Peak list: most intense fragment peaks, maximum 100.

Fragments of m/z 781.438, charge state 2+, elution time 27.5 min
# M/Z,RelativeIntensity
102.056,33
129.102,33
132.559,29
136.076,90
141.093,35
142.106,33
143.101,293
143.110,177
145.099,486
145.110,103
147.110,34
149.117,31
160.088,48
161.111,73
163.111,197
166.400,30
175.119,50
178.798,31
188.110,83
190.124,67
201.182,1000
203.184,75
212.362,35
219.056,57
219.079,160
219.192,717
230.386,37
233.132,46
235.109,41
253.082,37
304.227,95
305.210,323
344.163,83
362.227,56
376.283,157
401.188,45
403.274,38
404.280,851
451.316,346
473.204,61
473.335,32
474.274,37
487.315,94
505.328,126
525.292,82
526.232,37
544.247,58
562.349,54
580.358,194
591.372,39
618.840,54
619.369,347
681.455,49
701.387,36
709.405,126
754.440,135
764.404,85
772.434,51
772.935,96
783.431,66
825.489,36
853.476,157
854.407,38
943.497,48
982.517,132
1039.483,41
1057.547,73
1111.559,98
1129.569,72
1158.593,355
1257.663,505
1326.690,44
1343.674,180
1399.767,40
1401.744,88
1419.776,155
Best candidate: (itraq8)-VTNYAEEK(itraq8)
Est. probability: 0.98
Modified residues: an iTRAQ 8-plex tag on the N-terminus and an iTRAQ 8-plex tag on K8
Cleavages seen: 6 of 7
Order taken from the database: Y4-A5
Assigned peaks: {"404.280": "b1+", "1158.593": "y7+", "619.369": "b3+", "451.316": "y1+", "305.210": "whole tag", "580.358": "y2+", "376.283": "a1+", "853.476": "b5+", "982.517": "b6+", "505.328": "b2+", "709.405": "y3+", "1111.559": "b7+", "772.935": "precursor-NH3++", "487.315": "b2-H2O+", "136.076": "imm(Y)", "1057.547": "y6+", "562.349": "y2-H2O+", "772.434": "precursor-H2O++", "943.497": "y5+", "591.372": "a3+"}

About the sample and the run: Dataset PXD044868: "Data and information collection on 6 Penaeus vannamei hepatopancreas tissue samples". The sample was prepared from Penaeus vannamei. Sample details: material: hepatopancreas; treatment: white spot syndrome virus infection; time: 12 h post infection. Proteins were cut into peptides with trypsin. The mass spectrometer was Q Exactive HF.